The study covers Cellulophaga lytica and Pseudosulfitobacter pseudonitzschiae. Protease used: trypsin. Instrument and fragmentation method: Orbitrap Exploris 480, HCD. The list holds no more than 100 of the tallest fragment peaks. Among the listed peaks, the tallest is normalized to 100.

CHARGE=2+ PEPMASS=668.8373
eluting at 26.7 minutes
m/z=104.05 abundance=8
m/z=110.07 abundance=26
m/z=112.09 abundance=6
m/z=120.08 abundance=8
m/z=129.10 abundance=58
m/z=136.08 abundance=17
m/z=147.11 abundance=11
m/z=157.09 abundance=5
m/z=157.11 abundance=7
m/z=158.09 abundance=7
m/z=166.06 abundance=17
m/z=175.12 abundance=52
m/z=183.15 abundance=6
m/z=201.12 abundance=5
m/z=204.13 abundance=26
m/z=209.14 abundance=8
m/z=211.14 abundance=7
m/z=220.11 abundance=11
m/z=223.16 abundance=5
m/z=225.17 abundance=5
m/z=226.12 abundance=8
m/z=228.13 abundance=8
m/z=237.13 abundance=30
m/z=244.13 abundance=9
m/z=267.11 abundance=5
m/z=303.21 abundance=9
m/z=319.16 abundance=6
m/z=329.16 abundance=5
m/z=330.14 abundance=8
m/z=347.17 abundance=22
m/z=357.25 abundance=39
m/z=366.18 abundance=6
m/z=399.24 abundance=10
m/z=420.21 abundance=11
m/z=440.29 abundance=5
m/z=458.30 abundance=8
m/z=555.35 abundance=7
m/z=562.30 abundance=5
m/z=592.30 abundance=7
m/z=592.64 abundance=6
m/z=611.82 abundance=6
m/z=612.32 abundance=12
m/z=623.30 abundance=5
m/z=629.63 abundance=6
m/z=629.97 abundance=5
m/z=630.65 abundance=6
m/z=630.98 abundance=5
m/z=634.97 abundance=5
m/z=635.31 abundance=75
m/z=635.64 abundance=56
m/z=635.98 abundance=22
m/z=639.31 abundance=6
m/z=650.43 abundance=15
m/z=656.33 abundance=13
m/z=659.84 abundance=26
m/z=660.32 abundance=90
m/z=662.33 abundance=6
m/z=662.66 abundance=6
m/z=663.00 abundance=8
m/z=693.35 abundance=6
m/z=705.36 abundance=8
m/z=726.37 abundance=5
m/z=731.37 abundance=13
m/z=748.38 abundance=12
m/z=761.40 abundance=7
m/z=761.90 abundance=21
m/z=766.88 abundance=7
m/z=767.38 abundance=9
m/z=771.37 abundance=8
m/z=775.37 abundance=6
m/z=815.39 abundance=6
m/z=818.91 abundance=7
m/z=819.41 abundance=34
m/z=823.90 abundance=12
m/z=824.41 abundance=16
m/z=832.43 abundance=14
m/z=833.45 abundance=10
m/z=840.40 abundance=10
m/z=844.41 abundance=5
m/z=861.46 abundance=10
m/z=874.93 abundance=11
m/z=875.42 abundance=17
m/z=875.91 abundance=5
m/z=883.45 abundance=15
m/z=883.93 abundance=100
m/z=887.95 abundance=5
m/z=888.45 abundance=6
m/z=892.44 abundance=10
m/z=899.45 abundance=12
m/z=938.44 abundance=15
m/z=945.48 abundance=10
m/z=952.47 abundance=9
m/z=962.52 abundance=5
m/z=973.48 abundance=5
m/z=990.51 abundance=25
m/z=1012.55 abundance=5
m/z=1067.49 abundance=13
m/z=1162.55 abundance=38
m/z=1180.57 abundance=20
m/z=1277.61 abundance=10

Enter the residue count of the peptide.
10 residues in total.

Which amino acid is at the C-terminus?
That is arginine (R).

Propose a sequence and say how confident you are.
RIEYWIEGDR
P(correct): 99%

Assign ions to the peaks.
| m/z | ion |
|---|---|
| 660.32 | p-17^2 |
| 175.12 | y1 |
| 1162.55 | b9 |
| 990.51 | b7 |
| 347.17 | y3 |
| 1180.57 | y9 |
| 136.08 | imm Y |
| 938.44 | y7 |
| 1067.49 | y8 |
| 748.38 | b5 |
| 399.24 | b3 |
| 861.46 | b6 |
| 330.14 | y3-17 |
| 158.09 | y1-17 |
| 775.37 | y6 |
| 366.18 | b5-17^2 |
| 112.09 | imm R-17 |
| 962.52 | a7 |
| 329.16 | y3-18 |
| 562.30 | b4 |
| 973.48 | b7-17 |

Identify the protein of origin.
Cytochrome c oxidase accessory protein CcoG (Celly_2053, F0REA0, Cellulophaga lytica), residues 124 to 133.

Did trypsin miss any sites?
1 skipped, after R1.

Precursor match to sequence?
Expected m/z 668.8359; deviation +2.2 ppm.

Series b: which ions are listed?
b3, b4, b5, b6, b7 and b9.